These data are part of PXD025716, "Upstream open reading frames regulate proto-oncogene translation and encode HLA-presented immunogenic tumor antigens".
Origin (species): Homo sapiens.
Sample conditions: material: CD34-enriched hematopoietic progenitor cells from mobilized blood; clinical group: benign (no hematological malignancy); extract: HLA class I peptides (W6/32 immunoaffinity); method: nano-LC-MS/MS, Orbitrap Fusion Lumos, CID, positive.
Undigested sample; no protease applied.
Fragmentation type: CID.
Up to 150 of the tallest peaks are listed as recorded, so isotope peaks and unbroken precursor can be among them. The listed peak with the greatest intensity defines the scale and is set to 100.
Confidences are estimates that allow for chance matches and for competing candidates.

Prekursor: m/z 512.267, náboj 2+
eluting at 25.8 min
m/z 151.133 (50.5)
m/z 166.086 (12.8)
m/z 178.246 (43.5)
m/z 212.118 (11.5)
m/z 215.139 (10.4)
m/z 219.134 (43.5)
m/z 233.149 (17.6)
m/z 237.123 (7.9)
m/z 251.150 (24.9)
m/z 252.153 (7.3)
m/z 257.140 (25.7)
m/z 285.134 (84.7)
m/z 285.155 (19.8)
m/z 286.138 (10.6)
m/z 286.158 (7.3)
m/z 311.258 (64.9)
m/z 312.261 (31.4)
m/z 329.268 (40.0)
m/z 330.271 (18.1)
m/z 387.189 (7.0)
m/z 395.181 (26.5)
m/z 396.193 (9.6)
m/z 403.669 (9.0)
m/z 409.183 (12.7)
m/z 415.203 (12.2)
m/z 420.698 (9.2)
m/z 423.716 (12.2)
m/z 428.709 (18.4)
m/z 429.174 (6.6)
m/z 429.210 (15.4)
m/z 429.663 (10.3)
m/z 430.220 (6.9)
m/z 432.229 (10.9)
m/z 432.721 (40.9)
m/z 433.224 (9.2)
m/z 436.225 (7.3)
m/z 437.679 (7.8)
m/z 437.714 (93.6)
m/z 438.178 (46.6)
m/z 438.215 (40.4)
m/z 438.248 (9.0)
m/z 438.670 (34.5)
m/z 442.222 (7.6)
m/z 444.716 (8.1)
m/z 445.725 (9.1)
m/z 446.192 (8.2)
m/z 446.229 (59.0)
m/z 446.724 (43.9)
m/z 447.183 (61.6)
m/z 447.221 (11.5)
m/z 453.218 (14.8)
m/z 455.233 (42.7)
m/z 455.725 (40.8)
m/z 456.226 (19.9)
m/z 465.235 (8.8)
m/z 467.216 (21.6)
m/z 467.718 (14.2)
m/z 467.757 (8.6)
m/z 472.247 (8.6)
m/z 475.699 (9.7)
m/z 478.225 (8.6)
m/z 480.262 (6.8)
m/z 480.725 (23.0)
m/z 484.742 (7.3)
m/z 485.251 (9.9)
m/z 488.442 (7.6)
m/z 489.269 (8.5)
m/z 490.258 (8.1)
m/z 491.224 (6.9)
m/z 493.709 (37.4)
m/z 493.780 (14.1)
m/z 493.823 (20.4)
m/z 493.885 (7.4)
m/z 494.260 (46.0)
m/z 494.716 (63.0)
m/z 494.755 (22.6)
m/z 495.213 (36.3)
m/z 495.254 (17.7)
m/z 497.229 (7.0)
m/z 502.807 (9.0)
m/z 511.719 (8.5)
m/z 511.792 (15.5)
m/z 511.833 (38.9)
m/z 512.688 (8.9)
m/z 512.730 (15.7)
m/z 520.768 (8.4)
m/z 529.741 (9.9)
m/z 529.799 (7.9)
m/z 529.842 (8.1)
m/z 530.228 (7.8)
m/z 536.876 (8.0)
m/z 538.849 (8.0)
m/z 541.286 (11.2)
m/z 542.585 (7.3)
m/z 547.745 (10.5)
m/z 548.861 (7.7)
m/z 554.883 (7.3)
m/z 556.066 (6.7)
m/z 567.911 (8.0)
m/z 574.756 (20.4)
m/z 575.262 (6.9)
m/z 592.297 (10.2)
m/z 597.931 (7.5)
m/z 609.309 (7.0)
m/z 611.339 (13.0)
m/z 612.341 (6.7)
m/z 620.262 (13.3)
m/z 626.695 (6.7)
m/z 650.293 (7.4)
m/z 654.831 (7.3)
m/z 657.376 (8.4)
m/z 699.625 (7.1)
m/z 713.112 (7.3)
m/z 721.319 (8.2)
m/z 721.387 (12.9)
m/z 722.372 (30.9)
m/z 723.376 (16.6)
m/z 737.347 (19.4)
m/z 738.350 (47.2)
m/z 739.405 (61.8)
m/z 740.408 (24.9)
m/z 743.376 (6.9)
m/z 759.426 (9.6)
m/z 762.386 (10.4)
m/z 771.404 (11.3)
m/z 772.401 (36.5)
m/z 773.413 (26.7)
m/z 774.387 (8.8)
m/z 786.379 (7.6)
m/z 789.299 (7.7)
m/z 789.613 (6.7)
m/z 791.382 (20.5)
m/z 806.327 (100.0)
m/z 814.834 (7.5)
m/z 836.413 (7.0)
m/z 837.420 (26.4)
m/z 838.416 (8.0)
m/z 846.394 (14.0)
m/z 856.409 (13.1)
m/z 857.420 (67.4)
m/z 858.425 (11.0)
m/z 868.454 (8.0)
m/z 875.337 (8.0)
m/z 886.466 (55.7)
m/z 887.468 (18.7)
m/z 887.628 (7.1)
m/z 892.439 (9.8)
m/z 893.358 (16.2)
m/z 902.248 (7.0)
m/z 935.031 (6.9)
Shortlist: {"HFQKSYTL": "confident"}
Mods: none
Chemical formula: C48H70N12O13
Calculated mass: 1022.5185 Da
Protein match: Intraflagellar transport protein 27 homolog (IFT27, Q9BW83)
Location: 31-38
Protein's organism: Homo sapiens
Precursor neutral mass: 1022.519 Da
Residues the ladder does not order: S5-Y6
Annotated peaks: 233.149 [y2+], 611.339 [y5+], 739.405 [y6+], 886.466 [y7+], 285.134 [b2+], 541.286 [b4+], 791.382 [b6+], 396.193 [b6++], 446.724 [b7++], 215.139 [y2-H2O+], 465.235 [y4-H2O+], 721.387 [y6-H2O+], 722.372 [y6-NH3+], 868.454 [y7-H2O+], 395.181 [b3-H2O+], 387.189 [b6-H2O++], 437.714 [b7-H2O++], 257.140 [a2+], 286.138 [b2+ isotope], 438.215 [b7-H2O++ isotope], 447.221 [b7++ isotope], 612.341 [y5+ isotope], 723.376 [y6-NH3+ isotope], 740.408 [y6+ isotope], 887.468 [y7+ isotope]
Likely interfering peptide: NAVEENKAF/2 at m/z 511.25, with 166.086 [y1+], 237.123 [y2+], 285.155 [b3+], 737.347 [y6+], 836.413 [y7+], 856.409 [b8+]